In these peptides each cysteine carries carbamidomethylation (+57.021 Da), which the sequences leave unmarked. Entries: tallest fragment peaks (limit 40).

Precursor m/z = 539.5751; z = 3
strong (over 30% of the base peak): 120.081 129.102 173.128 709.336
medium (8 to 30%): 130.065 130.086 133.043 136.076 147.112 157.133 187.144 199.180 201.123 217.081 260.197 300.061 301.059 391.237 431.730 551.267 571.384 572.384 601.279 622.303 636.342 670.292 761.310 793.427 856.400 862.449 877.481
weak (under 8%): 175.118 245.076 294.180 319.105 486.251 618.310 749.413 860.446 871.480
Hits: {"DEKLDCFSACMLK": "99%"}
Monoisotopic mass: 1615.7044 Da; Precursor error: -0.6 ppm; Explained intensity: 60%; Protein's organism: Nasonia vitripennis; Observed mass: 1615.703 Da; Stretches of unproven order: D1-E2, K3-L4
Matched peaks: 147.112 -> y1+; 260.197 -> y2+; 391.237 -> y3+; 551.267 -> y4+; 622.303 -> y5+; 709.336 -> y6+; 856.400 -> y7+; 245.076 -> b2+; 486.251 -> b4+; 601.279 -> b5+; 761.310 -> b6+; 129.102 -> y1-H2O+; 130.086 -> y1-NH3+; 217.081 -> a2+; 319.105 -> int(SAC); 120.081 -> imm. F; 133.043 -> imm. C(cam)

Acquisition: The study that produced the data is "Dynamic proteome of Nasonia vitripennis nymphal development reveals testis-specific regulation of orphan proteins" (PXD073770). The origin of the sample is Nasonia vitripennis. Protease used: trypsin. For these measurements the instrument was Q Exactive HF.